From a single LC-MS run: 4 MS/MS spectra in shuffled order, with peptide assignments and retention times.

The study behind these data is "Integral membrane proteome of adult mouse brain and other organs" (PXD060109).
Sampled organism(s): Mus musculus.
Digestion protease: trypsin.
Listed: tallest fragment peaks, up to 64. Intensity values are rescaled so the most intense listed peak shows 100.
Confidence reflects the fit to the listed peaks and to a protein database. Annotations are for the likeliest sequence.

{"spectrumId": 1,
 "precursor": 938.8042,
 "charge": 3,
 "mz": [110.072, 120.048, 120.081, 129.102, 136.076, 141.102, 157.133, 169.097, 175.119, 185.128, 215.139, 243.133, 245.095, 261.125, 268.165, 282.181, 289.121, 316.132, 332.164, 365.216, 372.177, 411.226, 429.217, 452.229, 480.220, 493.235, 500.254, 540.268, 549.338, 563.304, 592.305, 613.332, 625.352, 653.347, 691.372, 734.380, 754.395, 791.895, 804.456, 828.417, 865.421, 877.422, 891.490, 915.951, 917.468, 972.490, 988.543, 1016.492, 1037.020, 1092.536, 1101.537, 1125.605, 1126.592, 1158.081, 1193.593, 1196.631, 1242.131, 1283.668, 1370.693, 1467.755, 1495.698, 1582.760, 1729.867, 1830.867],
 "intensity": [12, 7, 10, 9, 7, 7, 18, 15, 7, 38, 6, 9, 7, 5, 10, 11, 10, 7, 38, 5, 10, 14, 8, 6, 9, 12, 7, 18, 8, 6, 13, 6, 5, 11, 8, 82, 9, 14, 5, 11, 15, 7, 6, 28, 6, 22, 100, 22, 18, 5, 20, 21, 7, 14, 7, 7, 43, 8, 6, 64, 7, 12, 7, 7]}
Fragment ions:
* 110.072 = H immonium
* 120.081 = F immonium
* 141.102 = internal PA-CO
* 157.133 = a2
* 169.097 = internal PA
* 175.119 = y1
* 185.128 = b2
* 215.139 = internal LT
* 243.133 = internal LE
* 245.095 = internal M[Oxidation]P
* 261.125 = internal LM[Oxidation]
* 268.165 = b3-CH4SO
* 282.181 = internal PAL
* 316.132 = internal M[Oxidation]PA
* 332.164 = b3
* 365.216 = b4-CH4SO
* 372.177 = internal LEE
* 411.226 = internal PALE
* 429.217 = b4
* 480.220 = internal PSSAH
* 493.235 = y5
* 500.254 = b5
* 540.268 = internal PALEE
* 549.338 = b6-CH4SO
* 563.304 = y11++
* 592.305 = y6
* 613.332 = b6
* 653.347 = internal PALEEL
* 691.372 = y7
* 734.380 = y15++
* 791.895 = y16++
* 804.456 = y8
* 828.417 = y24+++
* 865.421 = y17++
* 891.490 = y9
* 915.951 = y18++
* 917.468 = precursor-CH4SO+++
* 972.490 = y19++
* 988.543 = y10
* 1037.020 = y20++
* 1092.536 = y21-H2O++
* 1101.537 = y21++
* 1125.605 = y11
* 1158.081 = y22++
* 1193.593 = y23++
* 1196.631 = y12
* 1242.131 = y24++
* 1283.668 = y13
* 1370.693 = y14
* 1467.755 = y15
* 1582.760 = y16
* 1729.867 = y17
Plausible peptides:
1) ALM[Oxidation]PALEELTFDPSSAHPSLVVSSSGR	99%
Recorded at 120.7 min

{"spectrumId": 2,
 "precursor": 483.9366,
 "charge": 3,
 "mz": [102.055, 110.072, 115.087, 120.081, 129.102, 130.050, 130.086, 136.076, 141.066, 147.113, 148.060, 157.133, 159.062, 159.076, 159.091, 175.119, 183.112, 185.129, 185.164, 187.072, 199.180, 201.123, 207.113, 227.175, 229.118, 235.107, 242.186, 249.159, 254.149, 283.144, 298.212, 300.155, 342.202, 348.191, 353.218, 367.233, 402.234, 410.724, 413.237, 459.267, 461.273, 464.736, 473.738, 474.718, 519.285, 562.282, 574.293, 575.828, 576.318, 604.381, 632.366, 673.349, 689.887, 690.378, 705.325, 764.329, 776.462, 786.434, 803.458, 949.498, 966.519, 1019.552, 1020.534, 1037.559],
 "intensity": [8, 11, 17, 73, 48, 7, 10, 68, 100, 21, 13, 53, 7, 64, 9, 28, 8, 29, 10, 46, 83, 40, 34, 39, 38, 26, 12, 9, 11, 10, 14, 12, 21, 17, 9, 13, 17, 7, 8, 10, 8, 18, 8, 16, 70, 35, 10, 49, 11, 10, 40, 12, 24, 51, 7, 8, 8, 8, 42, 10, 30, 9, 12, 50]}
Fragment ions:
* 102.055 = E immonium
* 130.050 = y1-H2O
* 136.076 = Y immonium
* 148.060 = y1
* 157.133 = internal IA-CO
* 159.076 = a2
* 185.129 = internal IA
* 187.072 = b2
* 199.180 = internal LI-CO
* 201.123 = internal DL-CO
* 207.113 = internal AY-CO
* 227.175 = internal LI
* 229.118 = internal DL
* 235.107 = internal AY
* 242.186 = internal LK
* 298.212 = internal LIA
* 300.155 = b3
* 342.202 = internal DLI
* 348.191 = internal IAY
* 402.234 = y7++
* 413.237 = b4
* 461.273 = internal LIAY
* 519.285 = y9++
* 562.282 = y5
* 575.828 = y10++
* 632.366 = y11++
* 673.349 = y6-NH3
* 689.887 = y12++
* 690.378 = y6
* 786.434 = y7-NH3
* 803.458 = y7
* 949.498 = y8-NH3
* 966.519 = y8
* 1019.552 = y9-H2O
* 1020.534 = y9-NH3
* 1037.559 = y9
Plausible peptides:
1) ADLIAYLKKATNE	99%
Recorded at 113.2 min

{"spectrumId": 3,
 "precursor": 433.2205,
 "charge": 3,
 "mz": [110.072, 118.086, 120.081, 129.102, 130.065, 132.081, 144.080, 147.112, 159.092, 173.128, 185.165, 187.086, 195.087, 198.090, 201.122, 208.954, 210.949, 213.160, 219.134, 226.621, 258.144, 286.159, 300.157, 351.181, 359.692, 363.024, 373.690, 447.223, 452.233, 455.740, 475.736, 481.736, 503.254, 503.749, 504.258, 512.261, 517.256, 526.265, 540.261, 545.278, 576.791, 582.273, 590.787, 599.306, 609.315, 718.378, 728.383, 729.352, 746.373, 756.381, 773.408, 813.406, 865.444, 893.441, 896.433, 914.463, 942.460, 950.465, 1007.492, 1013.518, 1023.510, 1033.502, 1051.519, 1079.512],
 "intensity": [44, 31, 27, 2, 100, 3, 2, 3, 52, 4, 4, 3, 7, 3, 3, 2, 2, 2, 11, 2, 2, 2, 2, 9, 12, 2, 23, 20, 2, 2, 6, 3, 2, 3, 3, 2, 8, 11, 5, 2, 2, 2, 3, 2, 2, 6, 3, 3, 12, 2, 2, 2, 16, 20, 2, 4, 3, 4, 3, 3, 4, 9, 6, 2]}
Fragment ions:
* 110.072 = H immonium
* 118.086 = y1
* 120.081 = F immonium
* 159.092 = W immonium
* 195.087 = b2
* 201.122 = y2-H2O
* 219.134 = y2
* 226.621 = b4++
* 300.157 = b5++
* 373.690 = b6++
* 447.223 = b7++
* 452.233 = b4
* 540.261 = b8++
* 582.273 = b5-NH3
* 590.787 = b9++
* 599.306 = b5
* 718.378 = a6
* 729.352 = b6-NH3
* 746.373 = b6
* 865.444 = a7
* 893.441 = b7
* 1051.519 = a8
* 1079.512 = b8
Plausible peptides:
1) HGTRFFFWTV	99%
Recorded at 131.2 min

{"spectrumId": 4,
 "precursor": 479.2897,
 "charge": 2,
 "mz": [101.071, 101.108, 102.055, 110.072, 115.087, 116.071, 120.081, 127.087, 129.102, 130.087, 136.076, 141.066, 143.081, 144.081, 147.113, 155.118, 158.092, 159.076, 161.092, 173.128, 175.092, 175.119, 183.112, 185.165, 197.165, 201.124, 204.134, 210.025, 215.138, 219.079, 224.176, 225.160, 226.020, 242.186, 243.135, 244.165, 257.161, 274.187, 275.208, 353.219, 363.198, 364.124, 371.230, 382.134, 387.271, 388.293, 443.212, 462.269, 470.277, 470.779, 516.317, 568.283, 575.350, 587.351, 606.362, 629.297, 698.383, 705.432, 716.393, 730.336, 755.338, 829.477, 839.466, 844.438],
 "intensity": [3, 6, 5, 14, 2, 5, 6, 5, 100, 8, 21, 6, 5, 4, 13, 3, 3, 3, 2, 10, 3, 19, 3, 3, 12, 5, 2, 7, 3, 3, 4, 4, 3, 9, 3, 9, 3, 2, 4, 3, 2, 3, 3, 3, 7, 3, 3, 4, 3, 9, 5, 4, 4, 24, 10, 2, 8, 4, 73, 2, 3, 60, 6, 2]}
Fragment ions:
* 101.108 = a1
* 102.055 = E immonium
* 158.092 = y1-NH3
* 175.119 = y1
* 215.138 = internal LE-CO
* 224.176 = b2-H2O
* 225.160 = b2-NH3
* 242.186 = b2
* 243.135 = internal LE
* 257.161 = y2-NH3
* 274.187 = y2
* 353.219 = b3-H2O
* 371.230 = b3
* 387.271 = y3
* 443.212 = internal LEAE
* 470.779 = precursor-NH3++
* 516.317 = y4
* 587.351 = y5
* 698.383 = y6-H2O
* 716.393 = y6
* 829.477 = y7
Plausible peptides:
1) KLEAEIVR	99%
Recorded at 45.7 min